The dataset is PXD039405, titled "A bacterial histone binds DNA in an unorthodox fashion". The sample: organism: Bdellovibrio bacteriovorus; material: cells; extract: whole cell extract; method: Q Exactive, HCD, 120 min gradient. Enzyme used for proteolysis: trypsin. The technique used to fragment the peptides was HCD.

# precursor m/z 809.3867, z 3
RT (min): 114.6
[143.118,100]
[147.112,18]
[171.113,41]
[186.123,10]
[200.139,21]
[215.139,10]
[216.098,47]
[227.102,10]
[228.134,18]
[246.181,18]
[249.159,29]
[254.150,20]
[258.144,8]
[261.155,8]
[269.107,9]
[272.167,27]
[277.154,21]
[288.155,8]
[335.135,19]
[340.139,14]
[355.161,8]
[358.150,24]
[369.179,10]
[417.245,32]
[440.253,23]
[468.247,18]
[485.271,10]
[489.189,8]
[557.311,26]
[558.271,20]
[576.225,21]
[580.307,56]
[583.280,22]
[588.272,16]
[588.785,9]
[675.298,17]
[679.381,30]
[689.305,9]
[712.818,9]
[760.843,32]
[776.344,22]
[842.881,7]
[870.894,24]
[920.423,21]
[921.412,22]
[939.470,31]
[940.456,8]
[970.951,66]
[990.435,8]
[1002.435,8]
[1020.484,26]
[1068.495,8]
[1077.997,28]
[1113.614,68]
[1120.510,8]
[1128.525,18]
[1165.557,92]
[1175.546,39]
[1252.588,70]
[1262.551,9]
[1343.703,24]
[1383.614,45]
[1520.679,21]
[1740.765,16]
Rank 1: GLTN(+0.98)VTVGYHMSPEMEVYGNVK
Posterior probability: 80%
Next best: GLTNVTVGYHMSPEMEVYGNVK selected as M+1 20%
From protein: Major outer membrane protein (Bd0427, Q6MQN4)
What each peak is (first sequence):
* 143.118 = a2+
* 1165.557 = y10+
* 1252.588 = y11+
* 970.951 = y17++
* 580.307 = y5+
* 1383.614 = y12+
* 171.113 = b2+
* 760.843 = y13++
* 417.245 = y4+
* 939.470 = y8+
* 679.381 = y6+
* 1077.997 = y19++
* 1020.484 = y18++
* 870.894 = y15++
* 358.150 = internal-GYH
* 583.280 = y10++
* 920.423 = y16++
* 1520.679 = y13+
* 254.150 = b3-H2O+
* 335.135 = internal-YGN
* 468.247 = b5-H2O+
* 147.112 = y1+
* 1128.525 = y20++
* 246.181 = y2+
* 1740.765 = y15+
* 227.102 = internal-PE
* 215.139 = internal-LT
* 369.179 = b4-H2O+
* 269.107 = internal-HM
* 258.144 = internal-TVG
* 489.189 = internal-GYHM
* 1068.495 = y9+